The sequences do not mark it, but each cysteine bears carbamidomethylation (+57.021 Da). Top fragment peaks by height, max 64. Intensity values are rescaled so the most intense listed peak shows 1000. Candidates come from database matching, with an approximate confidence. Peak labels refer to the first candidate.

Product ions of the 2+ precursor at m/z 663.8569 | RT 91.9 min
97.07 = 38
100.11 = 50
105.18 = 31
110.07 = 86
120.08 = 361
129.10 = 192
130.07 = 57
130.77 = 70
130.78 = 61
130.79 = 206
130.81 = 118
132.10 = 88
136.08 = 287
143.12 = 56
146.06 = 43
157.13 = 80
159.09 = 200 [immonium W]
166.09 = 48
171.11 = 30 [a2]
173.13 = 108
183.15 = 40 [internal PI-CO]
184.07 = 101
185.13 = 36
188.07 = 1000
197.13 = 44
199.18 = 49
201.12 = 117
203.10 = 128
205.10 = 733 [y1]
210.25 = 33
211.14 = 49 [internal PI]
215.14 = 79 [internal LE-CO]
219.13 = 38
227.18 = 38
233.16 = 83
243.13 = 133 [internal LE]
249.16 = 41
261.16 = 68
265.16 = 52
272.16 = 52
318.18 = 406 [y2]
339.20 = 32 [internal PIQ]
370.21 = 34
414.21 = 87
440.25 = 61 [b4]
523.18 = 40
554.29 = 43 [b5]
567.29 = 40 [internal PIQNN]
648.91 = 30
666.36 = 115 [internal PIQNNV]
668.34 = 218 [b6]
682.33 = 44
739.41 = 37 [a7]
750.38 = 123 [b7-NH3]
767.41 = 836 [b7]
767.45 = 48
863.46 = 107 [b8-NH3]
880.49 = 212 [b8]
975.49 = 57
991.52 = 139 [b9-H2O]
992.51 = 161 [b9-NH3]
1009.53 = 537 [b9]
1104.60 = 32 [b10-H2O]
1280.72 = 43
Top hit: TPIQNNVLELW
Estimated confidence: fairly confident, 95%
Chemical formula: C61H95N15O18 | Error: +1.0 ppm | Intensity explained: 51% | Bonds covered: 7 of 10 | Taxon: Homo sapiens | Neutral mass: 1325.699 Da | Stretches of unproven order: T1-Q4

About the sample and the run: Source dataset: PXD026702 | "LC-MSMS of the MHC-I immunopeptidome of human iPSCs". The sample is from Homo sapiens. Peptides analyzed as is, no protease digest. Instrument for these spectra: Q Exactive HF.